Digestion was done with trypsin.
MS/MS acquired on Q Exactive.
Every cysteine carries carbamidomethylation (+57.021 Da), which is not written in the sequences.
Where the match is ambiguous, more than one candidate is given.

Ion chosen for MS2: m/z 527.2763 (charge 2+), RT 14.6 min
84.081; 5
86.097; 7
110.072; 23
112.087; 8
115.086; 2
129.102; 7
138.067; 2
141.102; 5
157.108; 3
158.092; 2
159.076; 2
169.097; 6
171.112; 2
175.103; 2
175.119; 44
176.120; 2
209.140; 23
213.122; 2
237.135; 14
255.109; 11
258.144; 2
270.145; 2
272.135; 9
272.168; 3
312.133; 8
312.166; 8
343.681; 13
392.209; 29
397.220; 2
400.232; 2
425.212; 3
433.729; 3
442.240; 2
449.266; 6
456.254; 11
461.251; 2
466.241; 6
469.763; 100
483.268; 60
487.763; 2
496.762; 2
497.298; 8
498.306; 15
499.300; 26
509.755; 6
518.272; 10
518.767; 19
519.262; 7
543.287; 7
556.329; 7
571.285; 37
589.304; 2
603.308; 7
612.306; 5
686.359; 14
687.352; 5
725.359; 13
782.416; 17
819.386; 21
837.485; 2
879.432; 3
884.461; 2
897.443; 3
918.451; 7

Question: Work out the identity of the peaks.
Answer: 175.119 [y1] | 483.268 [y5] | 612.306 [y6] | 782.416 [y8] | 469.763 [y9++] | 272.135 [b2] | 442.240 [b4] | 571.285 [b5] | 725.359 [b7] | 879.432 [b9] | 157.108 [y1-H2O] | 158.092 [y1-NH3] | 312.166 [y3-NH3] | 466.241 [y5-NH3] | 461.251 [y9-NH3++] | 255.109 [b2-NH3] | 312.133 [b3-NH3] | 425.212 [b4-NH3] | 543.287 [a5] | 518.272 [precursor-H2O++] | 518.767 [precursor-NH3++] | 171.112 [int(GL)] | 456.254 [int(RGLE)] | 86.097 [imm. L/I] | 112.087 [imm. R-NH3]

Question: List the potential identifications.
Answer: DRGLEPGPGR
Assignment confidence: near certain, 99%

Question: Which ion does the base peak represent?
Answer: The ion y9++ accounts for m/z 469.763: the last 9 residues (RGLEPGPGR), charge 2+.

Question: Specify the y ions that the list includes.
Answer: y1, y5, y6, y8 and y9.

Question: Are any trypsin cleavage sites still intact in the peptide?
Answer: Missed cleavage count: 1; located after R2.

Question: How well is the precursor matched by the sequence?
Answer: Using the theoretical m/z of 527.2754, one obtains an error of +1.7 ppm.